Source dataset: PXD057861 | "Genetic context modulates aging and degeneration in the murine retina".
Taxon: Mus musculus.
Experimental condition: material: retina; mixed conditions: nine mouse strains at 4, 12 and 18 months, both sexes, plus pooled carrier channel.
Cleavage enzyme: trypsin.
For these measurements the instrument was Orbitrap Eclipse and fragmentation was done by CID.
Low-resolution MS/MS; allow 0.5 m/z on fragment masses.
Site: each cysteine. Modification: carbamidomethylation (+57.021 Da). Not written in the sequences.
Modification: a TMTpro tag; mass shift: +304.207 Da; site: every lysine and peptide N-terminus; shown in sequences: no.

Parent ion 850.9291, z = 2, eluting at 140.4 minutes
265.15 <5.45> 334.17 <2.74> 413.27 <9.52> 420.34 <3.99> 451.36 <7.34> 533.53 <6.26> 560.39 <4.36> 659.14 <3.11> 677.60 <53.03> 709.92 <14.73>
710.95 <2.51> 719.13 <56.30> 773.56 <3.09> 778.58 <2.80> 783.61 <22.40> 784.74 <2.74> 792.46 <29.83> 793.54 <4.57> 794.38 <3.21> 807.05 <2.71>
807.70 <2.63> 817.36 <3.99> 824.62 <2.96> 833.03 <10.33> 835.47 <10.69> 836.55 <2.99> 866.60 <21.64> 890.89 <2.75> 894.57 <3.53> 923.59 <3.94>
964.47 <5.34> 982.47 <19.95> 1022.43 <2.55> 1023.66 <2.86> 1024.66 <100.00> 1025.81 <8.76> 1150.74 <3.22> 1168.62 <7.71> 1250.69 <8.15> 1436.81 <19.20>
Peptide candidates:
1. DIWFGTPEGEFV, probability 99%
Mass error: +1.1 ppm
Intensity explained: 61%
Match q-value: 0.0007
Source protein: Malate dehydrogenase, cytoplasmic (Mdh1, P14152)
Protein positions: 256-267
Measured neutral mass: 1699.844 Da
Residues whose order the peaks leave open: P7-E8, G9-E10, F11-V12
Matched peaks: y2 265.15 | y4 451.36 | y6 677.60 | y7 778.58 | y8 835.47 | y9 982.47 | y10 1168.62 | b1 420.34 | b2 533.53 | b4 866.60 | b5 923.59 | b6 1024.66 | b8 1250.69 | b10 1436.81 | y8-H2O 817.36 | y9-H2O 964.47 | y10-H2O 1150.74 | y8+i 836.55 | b6+i 1025.81